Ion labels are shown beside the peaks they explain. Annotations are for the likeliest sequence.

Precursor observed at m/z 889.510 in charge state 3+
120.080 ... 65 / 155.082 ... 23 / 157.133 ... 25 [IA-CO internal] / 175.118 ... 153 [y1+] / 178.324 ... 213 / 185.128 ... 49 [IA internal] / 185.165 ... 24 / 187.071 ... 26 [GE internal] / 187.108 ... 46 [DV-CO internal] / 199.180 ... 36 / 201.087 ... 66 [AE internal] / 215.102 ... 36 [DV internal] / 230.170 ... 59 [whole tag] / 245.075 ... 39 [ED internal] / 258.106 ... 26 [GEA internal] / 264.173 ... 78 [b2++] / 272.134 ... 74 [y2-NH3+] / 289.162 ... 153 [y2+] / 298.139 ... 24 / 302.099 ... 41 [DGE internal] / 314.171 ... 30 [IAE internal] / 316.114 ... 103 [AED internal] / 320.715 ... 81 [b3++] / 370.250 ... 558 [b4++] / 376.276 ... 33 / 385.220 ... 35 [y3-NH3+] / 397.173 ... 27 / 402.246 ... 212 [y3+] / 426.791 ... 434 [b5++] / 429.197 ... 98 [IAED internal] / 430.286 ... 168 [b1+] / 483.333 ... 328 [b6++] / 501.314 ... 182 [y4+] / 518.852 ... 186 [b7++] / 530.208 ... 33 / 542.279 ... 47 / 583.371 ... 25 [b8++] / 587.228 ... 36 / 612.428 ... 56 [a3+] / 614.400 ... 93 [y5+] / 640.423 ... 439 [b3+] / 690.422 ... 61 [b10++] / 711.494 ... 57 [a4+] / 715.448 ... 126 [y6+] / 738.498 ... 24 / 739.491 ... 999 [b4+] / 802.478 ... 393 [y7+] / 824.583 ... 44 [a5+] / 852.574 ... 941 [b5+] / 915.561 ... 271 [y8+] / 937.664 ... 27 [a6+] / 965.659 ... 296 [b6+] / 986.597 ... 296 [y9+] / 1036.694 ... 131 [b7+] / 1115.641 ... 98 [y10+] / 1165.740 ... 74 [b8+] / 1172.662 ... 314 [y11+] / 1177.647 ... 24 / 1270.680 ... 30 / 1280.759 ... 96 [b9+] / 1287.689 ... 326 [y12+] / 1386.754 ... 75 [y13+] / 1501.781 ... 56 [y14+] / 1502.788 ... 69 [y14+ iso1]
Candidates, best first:
1) [+229.1629]-K[+72.0211]PLVIIAEDVDGEALSTLVLNR (prob. 75%)

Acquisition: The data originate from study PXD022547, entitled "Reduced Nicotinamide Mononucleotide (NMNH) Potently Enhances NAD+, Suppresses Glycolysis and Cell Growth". Sampled organism(s): Homo sapiens. Conditions of this sample: material: cultured cells. Protease used: trypsin. MS instrument: Orbitrap Fusion Lumos | fragmentation: HCD.